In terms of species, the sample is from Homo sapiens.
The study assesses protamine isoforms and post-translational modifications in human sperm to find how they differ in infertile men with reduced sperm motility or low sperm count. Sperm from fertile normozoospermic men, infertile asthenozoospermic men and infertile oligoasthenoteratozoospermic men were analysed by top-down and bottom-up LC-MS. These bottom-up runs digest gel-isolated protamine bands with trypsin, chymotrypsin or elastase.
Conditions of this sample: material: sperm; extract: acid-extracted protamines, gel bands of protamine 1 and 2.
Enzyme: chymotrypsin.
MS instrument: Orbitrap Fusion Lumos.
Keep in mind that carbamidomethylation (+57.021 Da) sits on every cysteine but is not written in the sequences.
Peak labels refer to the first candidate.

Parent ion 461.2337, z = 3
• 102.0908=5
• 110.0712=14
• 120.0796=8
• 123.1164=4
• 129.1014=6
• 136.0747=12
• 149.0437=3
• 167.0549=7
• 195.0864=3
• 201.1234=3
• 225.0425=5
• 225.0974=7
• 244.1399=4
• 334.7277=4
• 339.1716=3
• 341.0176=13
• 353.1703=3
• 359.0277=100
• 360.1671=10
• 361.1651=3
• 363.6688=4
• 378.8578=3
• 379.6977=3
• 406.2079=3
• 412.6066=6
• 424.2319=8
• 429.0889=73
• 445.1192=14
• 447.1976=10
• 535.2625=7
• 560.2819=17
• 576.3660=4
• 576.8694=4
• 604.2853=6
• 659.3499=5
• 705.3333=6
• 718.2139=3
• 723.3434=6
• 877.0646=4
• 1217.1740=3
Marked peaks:
110.0712  immonium H
120.0796  immonium F
136.0747  immonium Y
244.1399  b2+
353.1703  b6-H2O++
360.1671  y3+
447.1976  y4+
535.2625  b4+
560.2819  y5+
604.2853  b5-H2O+
659.3499  y6+
705.3333  b6-H2O+
723.3434  b6+
Best match: SRYQSTVISHGF
Assignment confidence: 99%
Theoretical neutral mass: 1380.6786 Da | Precursor mass error: +0.5 ppm | Share of listed intensity explained: 27% | Cleavages seen: 6 of 11 | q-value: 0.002 | Protein match: Sperm-associated microtubule inner protein 10 (SPMIP10, Q6ZNM6) | Neutral mass: 1380.679 Da